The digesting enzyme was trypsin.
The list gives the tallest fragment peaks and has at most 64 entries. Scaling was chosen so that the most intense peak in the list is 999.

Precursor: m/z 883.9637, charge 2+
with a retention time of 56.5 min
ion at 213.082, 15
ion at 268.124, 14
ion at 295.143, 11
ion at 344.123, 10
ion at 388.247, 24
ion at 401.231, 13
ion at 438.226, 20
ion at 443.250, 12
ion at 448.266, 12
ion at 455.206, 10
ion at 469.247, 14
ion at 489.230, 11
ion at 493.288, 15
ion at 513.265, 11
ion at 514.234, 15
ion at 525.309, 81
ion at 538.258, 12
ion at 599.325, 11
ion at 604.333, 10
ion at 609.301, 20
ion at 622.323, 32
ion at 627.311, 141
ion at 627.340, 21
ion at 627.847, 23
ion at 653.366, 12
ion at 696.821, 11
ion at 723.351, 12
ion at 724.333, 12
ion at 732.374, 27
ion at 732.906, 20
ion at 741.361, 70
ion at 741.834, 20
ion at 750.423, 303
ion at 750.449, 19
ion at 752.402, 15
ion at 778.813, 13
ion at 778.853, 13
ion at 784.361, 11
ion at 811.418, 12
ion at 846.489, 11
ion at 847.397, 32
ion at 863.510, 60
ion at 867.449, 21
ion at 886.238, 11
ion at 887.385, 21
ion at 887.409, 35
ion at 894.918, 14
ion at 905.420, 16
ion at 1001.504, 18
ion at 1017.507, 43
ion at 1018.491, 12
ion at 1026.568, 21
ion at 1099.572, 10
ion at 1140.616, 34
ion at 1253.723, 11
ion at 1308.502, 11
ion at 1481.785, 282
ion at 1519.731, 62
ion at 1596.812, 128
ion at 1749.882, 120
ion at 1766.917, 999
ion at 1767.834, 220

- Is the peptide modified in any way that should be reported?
  Modifications to report: none.

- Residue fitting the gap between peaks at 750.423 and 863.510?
  The spacing comes out at 113.087. That corresponds to leucine or isoleucine (L/I), residue mass 113.084.

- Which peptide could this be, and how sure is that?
  GLDPMLNYIPQHIQK (99%)

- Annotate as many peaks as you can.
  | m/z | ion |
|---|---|
| 1766.917 | prec |
| 750.423 | y6 |
| 1481.785 | y12 |
| 627.311 | b6 |
| 1596.812 | y13 |
| 525.309 | y4 |
| 741.361 | b7 |
| 863.510 | y7 |
| 1017.507 | b9 |
| 1140.616 | y9 |
| 732.374 | int PMLNYI |
| 887.385 | b8-NH3 |
| 1026.568 | y8 |
| 609.301 | b6-H2O |
| 514.234 | b5 |
| 268.124 | b3-H2O |
| 723.351 | b7-H2O |
| 653.366 | y5 |
| 724.333 | b7-NH3 |
| 599.325 | a6 |
| 846.489 | y7-NH3 |
| 344.123 | int DPM |